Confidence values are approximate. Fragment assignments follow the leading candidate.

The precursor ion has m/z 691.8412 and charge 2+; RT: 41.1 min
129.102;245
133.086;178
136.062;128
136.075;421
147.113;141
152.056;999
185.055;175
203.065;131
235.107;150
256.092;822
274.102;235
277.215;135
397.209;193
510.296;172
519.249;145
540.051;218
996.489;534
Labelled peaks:
147.113	y1 +K
397.209	y3 +YS
510.296	y4 +I
996.489	y9
203.065	b2 +DS
274.102	b3 +A
129.102	y1-H2O
185.055	b2-H2O
256.092	b3-H2O
136.075	imm(Y)
Best match: DSALGDQSVIYSK
ID confidence: 0.99
Runners-up: -
Mods: none | Chemical formula: C59H95N15O23 | Monoisotopic mass: 1381.6725 Da | Cleavages seen: 6 of 12 | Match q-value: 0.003 | Measured neutral mass: 1381.668 Da

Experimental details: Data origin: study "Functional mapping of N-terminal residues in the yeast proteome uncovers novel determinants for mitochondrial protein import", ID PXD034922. Sample species: Saccharomyces cerevisiae. Digestion of the proteins employed trypsin. For these measurements the instrument was Q Exactive and fragmentation was done by HCD.